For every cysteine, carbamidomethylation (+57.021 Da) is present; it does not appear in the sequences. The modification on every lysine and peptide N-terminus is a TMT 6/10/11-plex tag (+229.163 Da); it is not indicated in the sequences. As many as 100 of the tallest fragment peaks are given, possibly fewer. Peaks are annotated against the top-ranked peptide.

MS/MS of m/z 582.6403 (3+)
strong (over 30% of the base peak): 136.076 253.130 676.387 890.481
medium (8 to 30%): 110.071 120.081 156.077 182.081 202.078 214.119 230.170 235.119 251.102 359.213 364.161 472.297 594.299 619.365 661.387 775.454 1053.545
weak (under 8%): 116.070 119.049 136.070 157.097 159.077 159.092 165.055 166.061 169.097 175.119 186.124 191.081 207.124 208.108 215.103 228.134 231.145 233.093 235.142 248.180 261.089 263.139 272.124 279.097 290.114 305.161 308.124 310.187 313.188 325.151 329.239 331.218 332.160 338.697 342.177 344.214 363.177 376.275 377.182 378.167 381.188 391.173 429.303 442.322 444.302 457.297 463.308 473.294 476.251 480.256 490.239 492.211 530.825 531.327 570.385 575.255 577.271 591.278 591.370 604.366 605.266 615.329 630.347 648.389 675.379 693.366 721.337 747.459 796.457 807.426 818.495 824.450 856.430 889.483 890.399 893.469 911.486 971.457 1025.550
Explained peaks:
136.076 → Imm-Y
890.481 → b6
253.130 → y2
676.387 → b4
156.077 → y1
235.119 → y2-H2O
472.297 → b2
120.081 → Imm-F
619.365 → b3
359.213 → b1
251.102 → int. DY-CO
594.299 → y5
230.170 → intact tag
775.454 → b5
364.161 → y3-NH3
110.071 → Imm-H
214.119 → int. VN
1053.545 → b7
363.177 → y3-H2O
747.459 → a5
186.124 → int. VN-CO
693.366 → y6
235.142 → int. YV-CO
444.302 → a2
279.097 → int. DY
157.097 → int. GV
272.124 → int. GVD
591.370 → a3
381.188 → y3
480.256 → y4
342.177 → int. NVQ
577.271 → y5-NH3
215.103 → int. VD
313.188 → int. VNV
1025.550 → a7
331.218 → a1
492.211 → int. DYVN
648.389 → a4
377.182 → int. YVN
378.167 → int. VDY
263.139 → int. YV
971.457 → y8
228.134 → int. VQ
856.430 → y7
476.251 → int. YVNV
Leading candidate: ELFGVDYVNVQPH - 99%
Modifications: only the fixed ones; Chemical formula: C78[13C]4H121N18[15N]O23; Calculated monoisotopic mass: 1744.8987 Da; Share of listed intensity explained: 81%; Protein match: Serine hydroxymethyltransferase (glyA, A0AAD0YTT6); Measured neutral mass: 1744.899 Da; Cleavage: one end was not made by the enzyme

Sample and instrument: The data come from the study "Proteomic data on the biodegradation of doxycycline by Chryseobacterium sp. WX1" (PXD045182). The biological source of the sample is Chryseobacterium sp. P567. Recorded for this sample: strain: WX1; material: cells; time: 24 h; medium: doxycycline degradation medium. Digest: trypsin. The measurements used Orbitrap Exploris 480 as the mass spectrometer and HCD for fragmentation.